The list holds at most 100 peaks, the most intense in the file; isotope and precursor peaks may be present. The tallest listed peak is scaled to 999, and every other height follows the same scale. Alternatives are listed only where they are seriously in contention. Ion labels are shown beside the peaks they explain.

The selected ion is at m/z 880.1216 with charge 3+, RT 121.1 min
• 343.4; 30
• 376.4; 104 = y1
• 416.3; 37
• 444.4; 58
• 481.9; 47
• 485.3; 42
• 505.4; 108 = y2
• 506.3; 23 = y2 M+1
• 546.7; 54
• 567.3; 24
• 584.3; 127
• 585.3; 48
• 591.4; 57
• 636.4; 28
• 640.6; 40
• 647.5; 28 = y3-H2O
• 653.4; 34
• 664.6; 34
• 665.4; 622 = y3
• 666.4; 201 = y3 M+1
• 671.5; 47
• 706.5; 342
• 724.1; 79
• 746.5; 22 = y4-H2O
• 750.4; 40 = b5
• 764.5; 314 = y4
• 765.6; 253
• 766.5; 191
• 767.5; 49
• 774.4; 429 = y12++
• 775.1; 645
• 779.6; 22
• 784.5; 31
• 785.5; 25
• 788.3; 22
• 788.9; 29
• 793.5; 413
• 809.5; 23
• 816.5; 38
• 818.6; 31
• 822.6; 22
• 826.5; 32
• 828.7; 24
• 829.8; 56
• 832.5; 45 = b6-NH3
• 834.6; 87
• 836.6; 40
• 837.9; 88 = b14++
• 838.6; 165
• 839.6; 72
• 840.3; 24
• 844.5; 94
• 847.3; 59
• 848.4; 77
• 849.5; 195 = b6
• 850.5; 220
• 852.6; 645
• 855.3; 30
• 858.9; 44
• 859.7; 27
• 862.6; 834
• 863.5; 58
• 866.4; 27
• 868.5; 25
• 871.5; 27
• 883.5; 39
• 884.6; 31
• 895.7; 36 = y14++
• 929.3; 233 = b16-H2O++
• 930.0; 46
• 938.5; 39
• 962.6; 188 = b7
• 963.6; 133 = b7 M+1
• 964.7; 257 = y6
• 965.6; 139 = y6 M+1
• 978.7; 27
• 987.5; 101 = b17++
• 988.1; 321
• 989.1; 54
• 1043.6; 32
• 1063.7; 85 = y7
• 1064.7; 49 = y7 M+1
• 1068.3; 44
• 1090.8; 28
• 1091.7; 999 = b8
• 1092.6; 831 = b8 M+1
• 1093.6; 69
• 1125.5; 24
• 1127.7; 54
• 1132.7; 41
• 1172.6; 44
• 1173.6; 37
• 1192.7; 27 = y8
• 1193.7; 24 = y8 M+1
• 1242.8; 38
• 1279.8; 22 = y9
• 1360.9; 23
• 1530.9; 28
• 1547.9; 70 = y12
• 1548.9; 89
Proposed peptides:
* (+229.16)-M(+15.99)TANSVLEPGNSEVSLVC(+57.02)EK(+229.16), 99%
Mods: a TMT 6/10/11-plex tag on the N-terminus, oxidation on M1, carbamidomethylation on C18 and a TMT 6/10/11-plex tag on K20
Matched intensity: 45%
Cleavages seen: 12 of 19
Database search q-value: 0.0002
Organism: Homo sapiens
Residues whose order the peaks leave open: M1-S5, P9-N11, S15-L16

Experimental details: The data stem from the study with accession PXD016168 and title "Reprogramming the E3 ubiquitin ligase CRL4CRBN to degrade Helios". The sample was taken from Homo sapiens. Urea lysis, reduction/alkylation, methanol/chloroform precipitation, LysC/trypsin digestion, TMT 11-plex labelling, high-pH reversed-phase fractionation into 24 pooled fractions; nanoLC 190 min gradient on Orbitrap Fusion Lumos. Experimental condition: run type: fraction series; strain: Jurkat; material: cells; health: T-cell acute lymphoblastic leukemia cell line; time: 4 hours; tmt channels: vehicle (DMSO) x3, ALV1 1 µM, ALV2 1 µM; fraction: 16. Proteolytic enzyme: trypsin. The measurements used Orbitrap Fusion Lumos as the mass spectrometer and CID for fragmentation. Expect fragment mass errors of up to 0.5 m/z.